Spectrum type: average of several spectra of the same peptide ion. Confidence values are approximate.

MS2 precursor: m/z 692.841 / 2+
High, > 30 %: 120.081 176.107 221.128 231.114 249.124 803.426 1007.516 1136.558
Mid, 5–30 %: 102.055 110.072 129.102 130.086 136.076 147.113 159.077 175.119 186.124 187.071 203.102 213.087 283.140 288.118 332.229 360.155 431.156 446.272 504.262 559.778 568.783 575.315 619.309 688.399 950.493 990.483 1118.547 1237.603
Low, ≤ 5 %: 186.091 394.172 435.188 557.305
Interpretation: FTEGFDIENGKK
Match probability: 99%
Alternatives: nothing close
Modifications: none
Source protein: Glycerophosphodiester phosphodiesterase, periplasmic (glpQ, P09394)
Organism: Escherichia coli
Peak annotations:
147.113  y1 +K
332.229  y3 +GK
446.272  y4 +N
575.315  y5 +E
688.399  y6 +I
803.426  y7 +D
950.493  y8 +F
1007.516  y9 +G
504.262  y9^2
1136.558  y10 +E
568.783  y10^2
1237.603  y11 +T
619.309  y11^2
249.124  b2 +FT
435.188  b4 +EG
129.102  y1-18
130.086  y1-17
557.305  y5-18
990.483  y9-17
1118.547  y10-18
559.778  y10-18^2
231.114  b2-18
360.155  b3-18
221.128  a2
159.077  internal EG-28
186.124  internal GK
187.071  internal EG
288.118  internal TEG
102.055  immonium E
120.081  immonium F

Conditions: The sample material stems from Escherichia coli. Note that fragmentation was by HCD.